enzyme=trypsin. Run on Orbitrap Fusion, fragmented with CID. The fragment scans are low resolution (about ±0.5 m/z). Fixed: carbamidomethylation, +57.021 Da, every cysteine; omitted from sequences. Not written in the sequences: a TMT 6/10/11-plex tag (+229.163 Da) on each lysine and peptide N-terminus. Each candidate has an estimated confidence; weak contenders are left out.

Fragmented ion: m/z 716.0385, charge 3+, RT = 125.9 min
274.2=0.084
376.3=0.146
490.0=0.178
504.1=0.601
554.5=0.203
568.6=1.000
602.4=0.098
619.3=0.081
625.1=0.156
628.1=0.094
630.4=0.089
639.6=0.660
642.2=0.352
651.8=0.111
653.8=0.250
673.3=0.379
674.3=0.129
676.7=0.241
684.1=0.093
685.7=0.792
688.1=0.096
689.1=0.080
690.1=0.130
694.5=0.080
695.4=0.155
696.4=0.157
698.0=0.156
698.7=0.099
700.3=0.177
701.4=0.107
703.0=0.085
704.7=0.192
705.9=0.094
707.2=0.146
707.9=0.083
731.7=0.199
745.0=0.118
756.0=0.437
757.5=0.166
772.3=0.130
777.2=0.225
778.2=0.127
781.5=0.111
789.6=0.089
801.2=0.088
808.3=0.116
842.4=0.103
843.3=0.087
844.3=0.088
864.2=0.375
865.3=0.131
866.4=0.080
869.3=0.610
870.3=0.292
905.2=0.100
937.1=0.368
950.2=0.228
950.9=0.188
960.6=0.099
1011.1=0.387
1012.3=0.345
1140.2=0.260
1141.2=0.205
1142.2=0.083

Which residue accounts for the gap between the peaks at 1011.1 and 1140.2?
Peak-to-peak difference 129.1; matches glutamate (E), residue mass 129.0.

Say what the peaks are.
619.3: y5
777.2: y7
864.2: y8
1011.1: y9
1140.2: y10
639.6: y11^2
869.3: b6
504.1: b7^2
568.6: b8^2
642.2: b9^2
685.7: b10^2
937.1: b15^2
778.2: y7 isotope
865.3: y8 isotope
870.3: b6 isotope
1141.2: y10 isotope

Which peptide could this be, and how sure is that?
VLQDAIHEFSGTSEEVR 99%

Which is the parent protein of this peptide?
Tetratricopeptide repeat protein 21B (TTC21B, Q7Z4L5), residues 639 to 655.